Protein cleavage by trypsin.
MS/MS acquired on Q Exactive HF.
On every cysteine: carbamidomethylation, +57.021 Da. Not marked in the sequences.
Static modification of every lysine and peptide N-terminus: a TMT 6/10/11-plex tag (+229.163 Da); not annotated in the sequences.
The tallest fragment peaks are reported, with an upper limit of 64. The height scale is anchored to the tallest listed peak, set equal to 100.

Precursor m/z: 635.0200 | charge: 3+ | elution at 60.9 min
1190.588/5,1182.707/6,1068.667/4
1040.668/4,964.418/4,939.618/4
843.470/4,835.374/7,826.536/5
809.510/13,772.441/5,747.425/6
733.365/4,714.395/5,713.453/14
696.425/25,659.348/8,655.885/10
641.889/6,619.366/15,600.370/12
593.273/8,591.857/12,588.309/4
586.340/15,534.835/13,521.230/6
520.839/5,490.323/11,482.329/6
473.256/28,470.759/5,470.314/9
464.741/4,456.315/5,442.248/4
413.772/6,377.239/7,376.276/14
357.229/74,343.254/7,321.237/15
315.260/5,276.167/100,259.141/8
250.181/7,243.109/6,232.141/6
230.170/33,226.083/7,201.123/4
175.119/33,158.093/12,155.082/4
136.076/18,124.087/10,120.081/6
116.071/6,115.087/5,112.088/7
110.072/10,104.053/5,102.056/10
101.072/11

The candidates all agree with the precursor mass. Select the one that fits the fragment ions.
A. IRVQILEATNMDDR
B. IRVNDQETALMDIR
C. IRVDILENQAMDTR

C. b and y ions matched to peaks: 3 for A, 3 for B and 19 for C.

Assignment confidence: 90%
Assignments: 101.072 [imm. Q], 102.056 [imm. E], 104.053 [imm. M], 112.088 [imm. R-NH3], 158.093 [y1-NH3], 175.119 [y1], 230.170 [tag ion], 243.109 [int. NQ], 250.181 [b2^2], 259.141 [y2-NH3], 276.167 [y2], 315.260 [a1], 343.254 [b1], 357.229 [b4^2], 413.772 [b5^2], 470.314 [b6^2], 482.329 [b2-NH3], 534.835 [b7^2], 591.857 [b8^2], 593.273 [y5], 655.885 [b9^2], 696.425 [b4-NH3], 713.453 [b4], 809.510 [b5-NH3], 826.536 [b5], 835.374 [y7], 939.618 [b6], 964.418 [y8], 1040.668 [a7], 1068.667 [b7], 1182.707 [b8], 1190.588 [y10]
Further peaks fit a co-eluting peptide: FLEQQNAALAAEVNR/3 at m/z 635.01, with 490.323 [b2], 588.309 [y5], 619.366 [b3], 659.348 [y6], 747.425 [b4], 843.470 [y8]